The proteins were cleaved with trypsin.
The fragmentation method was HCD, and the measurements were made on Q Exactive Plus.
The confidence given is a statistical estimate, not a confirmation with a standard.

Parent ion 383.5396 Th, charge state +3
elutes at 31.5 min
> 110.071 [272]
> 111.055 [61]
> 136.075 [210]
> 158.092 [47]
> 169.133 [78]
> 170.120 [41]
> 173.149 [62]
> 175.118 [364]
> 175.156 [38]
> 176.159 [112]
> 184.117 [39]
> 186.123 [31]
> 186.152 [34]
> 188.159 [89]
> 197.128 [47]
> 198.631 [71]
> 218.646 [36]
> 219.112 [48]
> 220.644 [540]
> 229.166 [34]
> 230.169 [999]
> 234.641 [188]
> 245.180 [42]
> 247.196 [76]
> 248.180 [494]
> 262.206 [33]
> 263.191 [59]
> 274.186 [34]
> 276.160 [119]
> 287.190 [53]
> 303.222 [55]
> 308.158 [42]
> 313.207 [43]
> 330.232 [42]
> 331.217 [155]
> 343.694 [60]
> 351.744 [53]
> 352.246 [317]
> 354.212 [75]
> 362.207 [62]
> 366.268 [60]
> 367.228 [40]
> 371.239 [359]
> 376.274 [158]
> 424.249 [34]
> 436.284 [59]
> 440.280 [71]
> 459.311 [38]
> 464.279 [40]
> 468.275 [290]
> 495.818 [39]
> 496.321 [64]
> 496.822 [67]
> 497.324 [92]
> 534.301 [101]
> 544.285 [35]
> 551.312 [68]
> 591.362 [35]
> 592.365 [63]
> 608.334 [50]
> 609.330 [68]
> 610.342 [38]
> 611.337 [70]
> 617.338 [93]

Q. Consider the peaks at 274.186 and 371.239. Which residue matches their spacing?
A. With a residue mass of 97.053, proline (P) matches the gap of 97.053.

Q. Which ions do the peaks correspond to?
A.
ion	m/z
Imm-H	110.071
Imm-Y	136.075
y1-NH3	158.092
y1	175.118
y3 2+	186.123
cleaved tag	230.169
b2 2+	234.641
y2	274.186
a1	303.222
b3 2+	308.158
b1	331.217
y3-NH3	354.212
precursor-CH4SO 3+	362.207
y3	371.239
a2	440.280
b2	468.275
y4	534.301
b3-CH4SO	551.312
y5-CH4SO	617.338

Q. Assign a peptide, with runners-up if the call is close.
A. (tmt)-THM(ox)YPVR
Probability: 99%
Alternatives: none

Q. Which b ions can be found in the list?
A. b1, b2 and b3.

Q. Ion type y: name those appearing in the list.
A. y1, y2, y3 and y4.

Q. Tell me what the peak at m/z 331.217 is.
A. Ion b1 is the peak at m/z 331.217: the first residue (T), charge 1+.

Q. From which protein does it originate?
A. P-selectin glycoprotein ligand 1 (Selplg, Q62170), residues 336 to 342.